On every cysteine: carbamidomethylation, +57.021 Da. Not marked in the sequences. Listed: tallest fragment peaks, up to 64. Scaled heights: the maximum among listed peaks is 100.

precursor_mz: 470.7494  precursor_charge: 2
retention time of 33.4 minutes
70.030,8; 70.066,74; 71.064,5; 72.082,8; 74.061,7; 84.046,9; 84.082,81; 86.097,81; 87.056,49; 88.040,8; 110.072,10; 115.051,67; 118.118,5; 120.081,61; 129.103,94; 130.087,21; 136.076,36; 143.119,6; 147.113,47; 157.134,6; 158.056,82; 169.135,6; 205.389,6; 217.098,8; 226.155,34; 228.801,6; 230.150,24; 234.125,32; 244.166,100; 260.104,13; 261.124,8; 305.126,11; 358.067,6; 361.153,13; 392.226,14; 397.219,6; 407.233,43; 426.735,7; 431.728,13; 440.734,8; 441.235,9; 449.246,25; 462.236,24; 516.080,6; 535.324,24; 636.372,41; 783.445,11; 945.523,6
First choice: [Carbamyl]-NFTKYPK
Probability: 0.99
Formula: C44H65N11O12 | Theoretical neutral mass: 939.4814 Da | Precursor error: +3.0 ppm | Bonds covered: 6 of 6 | Protein: Poly [ADP-ribose] polymerase 1 (PARP1, P09874) | Protein positions: 630-636 | Protein's organism: Homo sapiens | Stretches of unproven order: none
Fragment assignments:
70.030,8 [?]; 70.066,74 [immonium P]; 71.064,5 [?]; 72.082,8 [?]; 74.061,7 [immonium T]; 84.046,9 [?]; 84.082,81 [immonium K-NH3]; 86.097,81 [?]; 87.056,49 [immonium N]; 88.040,8 [?]; 110.072,10 [?]; 115.051,67 [?]; 118.118,5 [?]; 120.081,61 [immonium F]; 129.103,94 [y1-H2O]; 130.087,21 [y1-NH3]; 136.076,36 [immonium Y]; 143.119,6 [?]; 147.113,47 [y1]; 157.134,6 [?]; 158.056,82 [b1]; 169.135,6 [?]; 205.389,6 [?]; 217.098,8 [?]; 226.155,34 [y2-H2O]; 228.801,6 [?]; 230.150,24 [int. TK]; 234.125,32 [?]; 244.166,100 [y2]; 260.104,13 [?]; 261.124,8 [int. YP]; 305.126,11 [b2]; 358.067,6 [?]; 361.153,13 [?]; 392.226,14 [y6^2]; 397.219,6 [?]; 407.233,43 [y3]; 426.735,7 [?]; 431.728,13 [?]; 440.734,8 [?]; 441.235,9 [?]; 449.246,25 [?]; 462.236,24 [p-NH3^2]; 516.080,6 [?]; 535.324,24 [y4]; 636.372,41 [y5]; 783.445,11 [y6]; 945.523,6 [?]

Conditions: The sample was taken from Homo sapiens. The sample: treatment: SP1 motif DNA; method: label-free; reduction/alkylation: TCEP and MMTS. The proteins were cleaved with trypsin. Fragmentation was carried out by HCD.